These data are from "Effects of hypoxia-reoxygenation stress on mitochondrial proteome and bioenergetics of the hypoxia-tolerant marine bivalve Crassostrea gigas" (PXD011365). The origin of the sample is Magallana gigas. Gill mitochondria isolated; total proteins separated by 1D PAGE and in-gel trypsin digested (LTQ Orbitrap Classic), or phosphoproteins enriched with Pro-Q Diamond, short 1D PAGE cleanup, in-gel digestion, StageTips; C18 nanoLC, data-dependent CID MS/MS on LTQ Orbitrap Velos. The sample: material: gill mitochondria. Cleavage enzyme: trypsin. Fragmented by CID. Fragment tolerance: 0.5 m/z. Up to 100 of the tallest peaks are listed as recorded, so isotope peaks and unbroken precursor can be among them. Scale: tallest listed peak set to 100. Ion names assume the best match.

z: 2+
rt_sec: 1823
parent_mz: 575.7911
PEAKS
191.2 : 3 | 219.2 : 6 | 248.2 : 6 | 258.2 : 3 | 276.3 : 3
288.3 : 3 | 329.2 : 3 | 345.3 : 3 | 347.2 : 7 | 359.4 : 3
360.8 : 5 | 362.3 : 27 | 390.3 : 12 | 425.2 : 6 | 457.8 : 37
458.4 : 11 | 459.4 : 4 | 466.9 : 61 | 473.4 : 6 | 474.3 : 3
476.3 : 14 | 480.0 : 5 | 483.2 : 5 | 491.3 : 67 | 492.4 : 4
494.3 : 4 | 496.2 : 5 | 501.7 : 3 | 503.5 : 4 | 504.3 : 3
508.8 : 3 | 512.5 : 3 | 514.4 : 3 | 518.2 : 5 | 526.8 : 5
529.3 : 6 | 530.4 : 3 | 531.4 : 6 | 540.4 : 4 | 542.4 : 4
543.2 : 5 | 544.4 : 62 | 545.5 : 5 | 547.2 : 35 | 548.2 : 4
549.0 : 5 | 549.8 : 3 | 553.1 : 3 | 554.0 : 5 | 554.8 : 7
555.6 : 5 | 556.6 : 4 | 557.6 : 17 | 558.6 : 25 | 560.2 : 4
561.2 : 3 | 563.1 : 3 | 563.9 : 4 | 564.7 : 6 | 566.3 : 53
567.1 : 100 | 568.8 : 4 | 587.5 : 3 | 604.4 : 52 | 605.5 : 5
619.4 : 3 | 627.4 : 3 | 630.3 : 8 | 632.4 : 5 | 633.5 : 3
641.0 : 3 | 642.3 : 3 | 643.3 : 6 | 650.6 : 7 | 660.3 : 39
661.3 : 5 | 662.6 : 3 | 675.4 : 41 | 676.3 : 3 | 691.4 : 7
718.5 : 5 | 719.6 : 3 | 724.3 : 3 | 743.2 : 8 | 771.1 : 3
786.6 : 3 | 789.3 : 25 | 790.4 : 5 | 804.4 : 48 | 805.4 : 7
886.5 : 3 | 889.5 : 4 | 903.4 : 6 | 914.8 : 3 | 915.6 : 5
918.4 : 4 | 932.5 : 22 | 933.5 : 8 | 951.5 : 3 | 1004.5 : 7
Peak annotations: 248.2 (y_2) | 362.3 (y_3) | 491.3 (y_4) | 604.4 (y_5) | 675.4 (y_6) | 804.4 (y_7) | 932.5 (y_8) | 466.9 (y_8 2+) | 219.2 (b_2) | 347.2 (b_3) | 476.3 (b_4) | 547.2 (b_5) | 660.3 (b_6) | 789.3 (b_7) | 903.4 (b_8) | 1004.5 (b_9) | 329.2 (b_3-H2O) | 529.3 (b_5-H2O) | 643.3 (b_6-NH3) | 886.5 (b_8-NH3) | 191.2 (a_2) | 567.1 (precursor-H2O 2+) | 492.4 (y_4 13C) | 548.2 (b_5 13C) | 605.5 (y_5 13C) | 661.3 (b_6 13C) | 676.3 (y_6 13C) | 790.4 (b_7 13C) | 805.4 (y_7 13C) | 933.5 (y_8 13C)
Ranked matches: {"AFQEAIENTK": "99%"}
Modified residues: none
Chemical formula: C50H79N13O18
Calculated monoisotopic mass: 1149.5666 Da
Error: +0.9 ppm
Explained intensity: 57%
Bonds covered: 8 of 9
Observed mass: 1149.568 Da